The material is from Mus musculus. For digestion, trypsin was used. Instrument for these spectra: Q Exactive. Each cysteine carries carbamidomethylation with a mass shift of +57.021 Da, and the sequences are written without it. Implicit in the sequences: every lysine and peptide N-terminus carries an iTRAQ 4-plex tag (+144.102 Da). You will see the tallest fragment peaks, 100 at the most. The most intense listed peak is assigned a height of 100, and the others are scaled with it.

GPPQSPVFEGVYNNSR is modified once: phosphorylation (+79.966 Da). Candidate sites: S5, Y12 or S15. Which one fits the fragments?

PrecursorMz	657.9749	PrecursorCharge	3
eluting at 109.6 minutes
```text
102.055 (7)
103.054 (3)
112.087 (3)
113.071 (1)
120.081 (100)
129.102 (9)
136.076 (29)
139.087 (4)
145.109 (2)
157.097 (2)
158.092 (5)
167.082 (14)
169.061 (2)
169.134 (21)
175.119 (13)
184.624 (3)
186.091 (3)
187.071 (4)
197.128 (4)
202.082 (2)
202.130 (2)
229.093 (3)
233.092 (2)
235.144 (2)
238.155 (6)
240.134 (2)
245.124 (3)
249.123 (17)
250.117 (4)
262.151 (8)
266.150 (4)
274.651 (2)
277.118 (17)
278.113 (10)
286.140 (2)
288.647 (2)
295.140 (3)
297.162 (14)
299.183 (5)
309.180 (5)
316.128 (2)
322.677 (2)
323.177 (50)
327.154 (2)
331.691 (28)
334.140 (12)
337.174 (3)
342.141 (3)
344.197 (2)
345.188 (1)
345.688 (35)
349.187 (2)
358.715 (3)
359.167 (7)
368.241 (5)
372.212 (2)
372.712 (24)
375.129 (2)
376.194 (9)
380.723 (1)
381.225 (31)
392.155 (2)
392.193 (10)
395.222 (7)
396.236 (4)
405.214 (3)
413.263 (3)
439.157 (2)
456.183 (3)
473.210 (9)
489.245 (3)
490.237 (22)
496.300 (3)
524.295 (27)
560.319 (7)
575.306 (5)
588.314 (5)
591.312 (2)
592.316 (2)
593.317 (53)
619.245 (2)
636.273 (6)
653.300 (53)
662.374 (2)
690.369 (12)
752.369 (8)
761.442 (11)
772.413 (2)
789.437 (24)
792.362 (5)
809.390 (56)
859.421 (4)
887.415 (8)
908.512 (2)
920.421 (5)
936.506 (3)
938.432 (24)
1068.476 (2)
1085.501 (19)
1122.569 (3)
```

Take y5 at 653.300, y7 at 809.390 and y8 at 938.432: this evidence fits S5 and not Y12. Take y5 at 653.300, y7 at 809.390 and y8 at 938.432: this evidence fits S5 and not S15. The modification is on S5: GPPQS[Phospho]PVFEGVYNNSR.

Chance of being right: 99%
Matched peaks:
- 120.081: imm(F)
- 809.390: y7
- 593.317: b5-H3PO4
- 653.300: y5
- 136.076: imm(Y)
- 524.295: b4
- 938.432: y8
- 789.437: b7-H3PO4
- 490.237: y4
- 169.134: int PV-CO
- 1085.501: y9
- 277.118: int FE
- 249.123: int FE-CO
- 175.119: y1
- 690.369: b6-H3PO4
- 334.140: int FEG
- 278.113: int YN
- 129.102: int GV-CO
- 376.194: y3
- 473.210: y4-NH3
- 887.415: b7
- 752.369: y6
- 262.151: y2
- 102.055: imm(E)
- 359.167: y3-NH3
- 636.273: y5-NH3
- 368.241: a3
- 920.421: y8-H2O
- 158.092: y1-NH3
- 792.362: y7-NH3
- 299.183: b2
- 197.128: int PV
- 187.071: int EG
- 859.421: a7
- 250.117: int YN-CO
- 396.236: b3
- 245.124: y2-NH3
- 112.087: imm(R-NH3)
- 229.093: int NN
- 1122.569: b10-H3PO4
- 496.300: a4
- 936.506: b8-H3PO4
- 169.061: int EG-H2O
- 157.097: int GV
- 202.082: int NS
- 1068.476: y9-NH3
- 286.140: int EGV
- 202.130: b1
- 392.155: int YNN
- 316.128: int NNS
- 327.154: y5^2
- 145.109: intact tag
- 344.197: int PVF